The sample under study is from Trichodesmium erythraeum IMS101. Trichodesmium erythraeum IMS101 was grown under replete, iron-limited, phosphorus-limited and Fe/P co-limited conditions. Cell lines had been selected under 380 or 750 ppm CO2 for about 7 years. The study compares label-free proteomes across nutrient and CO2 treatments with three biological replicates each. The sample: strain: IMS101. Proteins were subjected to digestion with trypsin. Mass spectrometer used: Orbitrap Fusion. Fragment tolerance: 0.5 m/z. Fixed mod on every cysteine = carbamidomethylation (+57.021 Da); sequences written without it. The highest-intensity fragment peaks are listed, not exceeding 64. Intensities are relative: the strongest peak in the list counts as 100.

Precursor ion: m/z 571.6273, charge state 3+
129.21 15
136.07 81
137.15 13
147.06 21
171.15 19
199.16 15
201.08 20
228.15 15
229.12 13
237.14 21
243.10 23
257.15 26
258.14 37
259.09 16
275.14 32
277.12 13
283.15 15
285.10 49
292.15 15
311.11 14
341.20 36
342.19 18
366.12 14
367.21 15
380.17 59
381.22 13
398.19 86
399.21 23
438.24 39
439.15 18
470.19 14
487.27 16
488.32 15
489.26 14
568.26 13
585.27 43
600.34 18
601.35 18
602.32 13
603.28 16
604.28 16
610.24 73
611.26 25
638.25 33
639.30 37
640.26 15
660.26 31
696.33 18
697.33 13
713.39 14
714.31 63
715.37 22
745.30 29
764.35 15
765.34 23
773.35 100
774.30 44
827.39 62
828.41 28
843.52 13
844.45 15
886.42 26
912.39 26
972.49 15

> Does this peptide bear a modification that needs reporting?
No modifications to list.

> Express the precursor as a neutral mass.
The calculation (m/z − 1.00728) × 3 returns 1711.860 Da.

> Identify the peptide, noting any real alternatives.
HFIPDYLLEFYQK (99%)

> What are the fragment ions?
- 147.06: y1
- 275.14: y2
- 438.24: y3
- 585.27: y4
- 714.31: y5
- 827.39: y6
- 285.10: b2
- 398.19: b3
- 610.24: b5
- 773.35: b6
- 886.42: b7
- 638.25: b10^2
- 258.14: y2-17
- 568.26: y4-17
- 696.33: y5-18
- 380.17: b3-18
- 257.15: a2 or y2-18
- 136.07: Imm-Y
- 381.22: b3-18 13C
- 399.21: b3 13C
- 611.26: b5 13C
- 715.37: y5 13C
- 774.30: b6 13C
- 828.41: y6 13C

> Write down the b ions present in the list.
b2, b3, b5, b6, b7 and b10.